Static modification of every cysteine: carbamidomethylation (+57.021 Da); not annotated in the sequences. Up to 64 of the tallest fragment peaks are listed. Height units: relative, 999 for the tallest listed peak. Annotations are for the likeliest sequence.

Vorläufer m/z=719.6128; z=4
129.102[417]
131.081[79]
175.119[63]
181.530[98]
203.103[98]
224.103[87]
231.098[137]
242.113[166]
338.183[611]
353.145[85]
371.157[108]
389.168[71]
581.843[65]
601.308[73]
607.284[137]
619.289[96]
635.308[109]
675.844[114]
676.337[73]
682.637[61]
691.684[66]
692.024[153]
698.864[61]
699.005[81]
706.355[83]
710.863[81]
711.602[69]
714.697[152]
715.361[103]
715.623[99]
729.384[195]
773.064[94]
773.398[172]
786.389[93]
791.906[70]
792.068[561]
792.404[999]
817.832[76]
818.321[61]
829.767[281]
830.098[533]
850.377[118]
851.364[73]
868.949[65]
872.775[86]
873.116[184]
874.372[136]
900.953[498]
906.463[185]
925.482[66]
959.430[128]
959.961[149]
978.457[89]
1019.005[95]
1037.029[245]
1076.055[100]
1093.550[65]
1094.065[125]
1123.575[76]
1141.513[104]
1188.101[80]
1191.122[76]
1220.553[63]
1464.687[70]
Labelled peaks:
175.119 → y1
338.183 → y2
607.284 → y5
850.377 → y7
978.457 → y8
1141.513 → y9
635.308 → y10++
900.953 → y15++
1037.029 → y18++
691.684 → y18+++
1093.550 → y19++
729.384 → y19+++
773.064 → y20+++
792.068 → y21+++
829.767 → y22+++
872.775 → y23+++
906.463 → y24+++
389.168 → b4
675.844 → y11-H2O++
676.337 → y11-NH3++
242.113 → b3-H2O
371.157 → b4-H2O
131.081 → a2
715.361 → precursor-NH3++++
203.103 → int. TT
231.098 → int. TE
692.024 → y18+++ isotope
773.398 → y20+++ isotope
792.404 → y21+++ isotope
830.098 → y22+++ isotope
873.116 → y23+++ isotope
Call: GTTEIGMIGSKPFSTVKYKNEGPDYR - very strong, 99%
PTMs: none
Chemical formula: C127H199N33O41S
Precursor error: -0.0 ppm
Backbone bonds with an ion: 15 of 25
Order taken from the database: G1-T2, G9-K11, P12-V16, N20-E21, G22-D24

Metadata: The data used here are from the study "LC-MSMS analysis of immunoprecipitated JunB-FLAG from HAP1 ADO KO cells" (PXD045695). Sample: Homo sapiens. Proteins were cut into peptides with trypsin. Instrument used: Orbitrap Eclipse. Fragmentation used: HCD.